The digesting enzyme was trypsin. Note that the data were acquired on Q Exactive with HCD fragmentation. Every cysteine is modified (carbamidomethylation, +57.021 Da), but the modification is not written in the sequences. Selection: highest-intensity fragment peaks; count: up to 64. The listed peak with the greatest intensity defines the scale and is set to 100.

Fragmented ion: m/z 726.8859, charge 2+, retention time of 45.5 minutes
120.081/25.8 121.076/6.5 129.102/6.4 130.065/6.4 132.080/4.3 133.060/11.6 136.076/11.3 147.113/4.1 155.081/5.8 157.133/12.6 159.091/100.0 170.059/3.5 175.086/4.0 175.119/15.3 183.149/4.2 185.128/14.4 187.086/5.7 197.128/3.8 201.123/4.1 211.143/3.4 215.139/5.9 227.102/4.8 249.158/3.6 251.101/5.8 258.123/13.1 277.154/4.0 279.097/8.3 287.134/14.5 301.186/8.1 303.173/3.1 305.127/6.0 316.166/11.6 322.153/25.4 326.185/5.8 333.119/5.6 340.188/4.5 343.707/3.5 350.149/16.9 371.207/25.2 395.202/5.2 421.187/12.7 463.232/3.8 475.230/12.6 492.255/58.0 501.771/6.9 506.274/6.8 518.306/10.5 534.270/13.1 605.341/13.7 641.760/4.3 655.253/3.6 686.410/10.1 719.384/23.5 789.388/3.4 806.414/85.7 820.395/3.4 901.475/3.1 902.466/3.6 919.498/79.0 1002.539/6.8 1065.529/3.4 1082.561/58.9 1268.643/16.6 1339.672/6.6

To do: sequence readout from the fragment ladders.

The uncharged mass of the precursor at m/z 726.8859 (2+) is 1451.757 Da.

y ladder from the C-terminus, baseline water + proton = 19.018:
y1 175.119: +156.101 = R
y3 395.202: +220.083 = a gap consistent with G + Y
y4 492.255: +97.053 = P
y5 605.341: +113.086 = L/I
y6 719.384: +114.043 = N
y7 806.414: +87.030 = S
y8 919.498: +113.084 = L/I
y9 1082.561: +163.063 = Y
y10 1268.643: +186.082 = W
y11 1339.672: +71.029 = A
What remains between the final y ion and the whole peptide (MH+)? 113.09 = L/I

We read the b series from the N-terminus, starting from a proton (1.007):
b2 185.128: +184.121 = a gap consistent with A + L/I
b3 371.207: +186.079 = W
b4 534.270: +163.063 = Y

Result: LAWYLSNLP[220.083 Da]R, incomplete where a mass is shown. Read L as L or I.

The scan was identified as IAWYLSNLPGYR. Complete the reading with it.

GY accounts for the 220.083 gap (calc. 220.085).
The whole peptide comes to 1451.756 Da, against 1451.757 measured.

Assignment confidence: confident, 99%
Identified fragments: 175.119 is y1; 395.202 is y3; 492.255 is y4; 605.341 is y5; 719.384 is y6; 806.414 is y7; 919.498 is y8; 1082.561 is y9; 1268.643 is y10; 1339.672 is y11; 185.128 is b2; 371.207 is b3; 534.270 is b4; 475.230 is y4-NH3; 789.388 is y7-NH3; 902.466 is y8-NH3; 1065.529 is y9-NH3; 157.133 is a2; 506.274 is a4; 155.081 is int(PG); 183.149 is int(LP-CO); 201.123 is int(LS); 211.143 is int(LP); 249.158 is int(YL-CO); 258.123 is int(AW); 277.154 is int(YL); 322.153 is int(WY-CO); 350.149 is int(WY); 421.187 is int(AWY); 463.232 is int(WYL); 136.076 is imm. Y; 159.091 is imm. W